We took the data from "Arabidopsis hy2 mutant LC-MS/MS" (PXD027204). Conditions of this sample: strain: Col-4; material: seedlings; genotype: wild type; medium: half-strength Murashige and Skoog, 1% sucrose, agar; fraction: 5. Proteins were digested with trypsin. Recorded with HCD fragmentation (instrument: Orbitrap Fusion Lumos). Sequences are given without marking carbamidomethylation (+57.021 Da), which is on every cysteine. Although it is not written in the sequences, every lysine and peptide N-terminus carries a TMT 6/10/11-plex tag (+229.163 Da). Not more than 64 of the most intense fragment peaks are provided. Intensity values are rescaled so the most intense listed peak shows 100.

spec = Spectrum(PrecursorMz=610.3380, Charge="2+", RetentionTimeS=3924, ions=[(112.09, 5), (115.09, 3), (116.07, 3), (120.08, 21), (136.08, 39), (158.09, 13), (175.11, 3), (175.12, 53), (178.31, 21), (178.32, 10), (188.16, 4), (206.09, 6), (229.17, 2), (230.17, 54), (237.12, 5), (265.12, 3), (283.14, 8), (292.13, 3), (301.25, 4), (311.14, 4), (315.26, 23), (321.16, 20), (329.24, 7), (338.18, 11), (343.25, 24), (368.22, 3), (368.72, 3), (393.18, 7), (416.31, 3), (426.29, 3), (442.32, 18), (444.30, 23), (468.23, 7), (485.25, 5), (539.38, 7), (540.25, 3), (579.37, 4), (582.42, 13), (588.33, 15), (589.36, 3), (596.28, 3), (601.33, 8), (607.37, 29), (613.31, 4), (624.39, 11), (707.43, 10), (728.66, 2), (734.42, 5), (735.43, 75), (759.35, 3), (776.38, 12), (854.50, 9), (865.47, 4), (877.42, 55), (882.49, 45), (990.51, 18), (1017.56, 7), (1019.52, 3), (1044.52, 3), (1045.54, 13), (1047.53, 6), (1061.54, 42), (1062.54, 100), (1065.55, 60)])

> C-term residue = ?
R = arginine.

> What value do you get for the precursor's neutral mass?
1218.661 Da, i.e. (m/z − 1.00728) × 2.

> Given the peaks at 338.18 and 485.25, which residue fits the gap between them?
Difference 147.07, in line with phenylalanine (F) (residue mass 147.07).

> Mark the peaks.
y1 +R (175.12), y2 +Y (338.18), y3 +F (485.25), y4 +Q (613.31), y5 +Y (776.38), y6 +T (877.42), b1 +I (343.25), b2 +T (444.30), b3 +Y (607.37), b4 +Q (735.43), b5 +F (882.49), y1-NH3 (158.09), y2-NH3 (321.16), y3-NH3 (468.23), y4-NH3 (596.28), y5-NH3 (759.35), b2-H2O (426.29), b3-H2O (589.36), b5-NH3 (865.47), a1 (315.26), a2 (416.31), a3 (579.37), a4 (707.43), a5 (854.50), parent-H2O++ (601.33), internal TY-CO (237.12), internal TY (265.12), internal FY-CO (283.14), internal YQ (292.13), internal FY (311.14), internal TYQ (393.18), internal TYQF (540.25), R-NH3 immonium (112.09), F immonium (120.08), Y immonium (136.08), tag ion (230.17)

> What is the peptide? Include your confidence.
ITYQFYR (99%)

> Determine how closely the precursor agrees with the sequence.
The error is +1.2 ppm, given a calculated m/z of 610.3373.

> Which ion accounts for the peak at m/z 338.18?
m/z 338.18 is assigned as y2, that is, the last 2 residues (YR), charge 1+.